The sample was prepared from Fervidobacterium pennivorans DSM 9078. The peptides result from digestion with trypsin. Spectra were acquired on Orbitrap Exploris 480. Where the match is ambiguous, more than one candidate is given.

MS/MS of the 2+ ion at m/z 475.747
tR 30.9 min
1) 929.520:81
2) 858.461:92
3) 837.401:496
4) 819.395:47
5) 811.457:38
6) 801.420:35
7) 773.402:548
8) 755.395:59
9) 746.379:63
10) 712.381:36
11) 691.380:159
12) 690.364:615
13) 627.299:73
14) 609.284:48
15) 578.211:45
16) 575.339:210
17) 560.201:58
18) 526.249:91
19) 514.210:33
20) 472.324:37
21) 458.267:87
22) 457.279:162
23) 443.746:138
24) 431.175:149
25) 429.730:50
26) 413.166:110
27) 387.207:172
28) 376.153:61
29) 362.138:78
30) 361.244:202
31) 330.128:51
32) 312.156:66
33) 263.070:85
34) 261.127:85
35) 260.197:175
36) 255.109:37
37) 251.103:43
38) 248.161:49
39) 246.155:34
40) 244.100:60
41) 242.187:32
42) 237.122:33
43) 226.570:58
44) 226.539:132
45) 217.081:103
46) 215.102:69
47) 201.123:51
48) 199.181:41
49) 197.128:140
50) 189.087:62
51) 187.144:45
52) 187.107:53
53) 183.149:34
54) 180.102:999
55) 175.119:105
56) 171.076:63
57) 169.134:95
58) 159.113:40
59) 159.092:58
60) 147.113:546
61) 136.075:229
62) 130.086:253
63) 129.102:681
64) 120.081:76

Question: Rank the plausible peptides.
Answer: IM[+15.9949]DVDTLK
Reliability: 99%

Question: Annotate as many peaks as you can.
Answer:
* 129.102 = y1-H2O
* 130.086 = y1-NH3
* 147.113 = y1
* 197.128 = b2-CH4SO
* 242.187 = y2-H2O
* 260.197 = y2
* 261.127 = b2
* 312.156 = b3-CH4SO
* 330.128 = internal DVD
* 361.244 = y3
* 362.138 = internal M[+15.9949]DV
* 376.153 = b3
* 431.175 = internal DVDT
* 443.746 = p-CH4SO++
* 526.249 = b5-CH4SO
* 575.339 = y5
* 627.299 = b6-CH4SO
* 690.364 = y6
* 773.402 = y7-CH4SO
* 819.395 = y7-H2O
* 837.401 = y7

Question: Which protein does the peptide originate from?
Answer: L-lysine 2,3-aminomutase (Ferpe_0541, H9UAY6), residues 30 to 37.

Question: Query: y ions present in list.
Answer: y1, y2, y3, y5, y6 and y7.

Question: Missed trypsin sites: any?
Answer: No missed cleavages.